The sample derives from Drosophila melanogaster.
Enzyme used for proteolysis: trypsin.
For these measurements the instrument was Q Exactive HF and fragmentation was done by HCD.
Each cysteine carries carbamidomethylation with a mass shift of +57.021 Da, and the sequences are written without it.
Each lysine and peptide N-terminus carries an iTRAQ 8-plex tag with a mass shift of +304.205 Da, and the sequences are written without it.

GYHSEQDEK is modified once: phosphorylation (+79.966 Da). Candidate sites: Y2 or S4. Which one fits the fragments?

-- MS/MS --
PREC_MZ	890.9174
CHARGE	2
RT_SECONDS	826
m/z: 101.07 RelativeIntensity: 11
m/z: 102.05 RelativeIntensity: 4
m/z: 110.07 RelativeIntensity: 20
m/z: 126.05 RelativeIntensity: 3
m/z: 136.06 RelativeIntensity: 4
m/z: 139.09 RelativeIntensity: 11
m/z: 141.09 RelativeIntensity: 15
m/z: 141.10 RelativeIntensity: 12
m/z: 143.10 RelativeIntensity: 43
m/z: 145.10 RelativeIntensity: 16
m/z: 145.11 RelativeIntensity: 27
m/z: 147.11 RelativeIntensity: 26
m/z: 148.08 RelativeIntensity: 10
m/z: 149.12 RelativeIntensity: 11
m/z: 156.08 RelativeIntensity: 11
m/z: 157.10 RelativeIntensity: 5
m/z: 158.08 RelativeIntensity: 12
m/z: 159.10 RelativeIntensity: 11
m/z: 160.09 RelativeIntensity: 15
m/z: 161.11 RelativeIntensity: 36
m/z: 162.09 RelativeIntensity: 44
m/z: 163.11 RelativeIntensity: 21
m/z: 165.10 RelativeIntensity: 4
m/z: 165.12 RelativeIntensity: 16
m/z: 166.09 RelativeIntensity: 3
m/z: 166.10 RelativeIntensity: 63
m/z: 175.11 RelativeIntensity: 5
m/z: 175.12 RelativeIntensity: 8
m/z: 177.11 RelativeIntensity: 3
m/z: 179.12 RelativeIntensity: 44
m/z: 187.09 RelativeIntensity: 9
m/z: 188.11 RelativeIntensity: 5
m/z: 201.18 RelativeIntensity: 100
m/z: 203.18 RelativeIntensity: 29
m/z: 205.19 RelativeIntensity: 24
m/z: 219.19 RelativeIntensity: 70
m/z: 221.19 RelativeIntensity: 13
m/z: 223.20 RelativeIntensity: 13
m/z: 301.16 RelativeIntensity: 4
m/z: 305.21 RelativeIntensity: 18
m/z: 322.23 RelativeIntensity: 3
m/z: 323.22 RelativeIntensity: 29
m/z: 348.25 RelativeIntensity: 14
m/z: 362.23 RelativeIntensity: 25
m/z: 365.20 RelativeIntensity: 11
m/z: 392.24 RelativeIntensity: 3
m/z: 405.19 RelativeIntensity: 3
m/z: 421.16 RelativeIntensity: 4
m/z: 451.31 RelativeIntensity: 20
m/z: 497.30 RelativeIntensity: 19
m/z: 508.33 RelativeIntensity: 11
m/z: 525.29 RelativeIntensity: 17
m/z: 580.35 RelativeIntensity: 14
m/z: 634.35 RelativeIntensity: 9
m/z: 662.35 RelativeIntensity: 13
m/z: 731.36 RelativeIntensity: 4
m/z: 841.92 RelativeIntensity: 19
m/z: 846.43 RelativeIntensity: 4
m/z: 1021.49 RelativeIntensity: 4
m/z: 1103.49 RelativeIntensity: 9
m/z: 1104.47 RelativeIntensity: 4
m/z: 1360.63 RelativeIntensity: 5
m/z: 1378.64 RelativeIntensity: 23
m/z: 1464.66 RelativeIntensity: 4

Modification site S4, peptide GYHS(ph)EQDEK. b2 at 525.29 and b3 at 662.35: consistent with S4, not with Y2.

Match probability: 0.98
Fragment annotation:
- Imm-Q, 101.07
- Imm-E, 102.05
- Imm-H, 110.07
- cleaved tag, 305.21
- b1, 362.23
- y1, 451.31
- a2, 497.30
- b2, 525.29
- y2, 580.35
- a3, 634.35
- b3, 662.35
- b4-H3PO4, 731.36
- p-H3PO4(2+), 841.92
- y6-H3PO4, 1021.49
- b7-H3PO4, 1103.49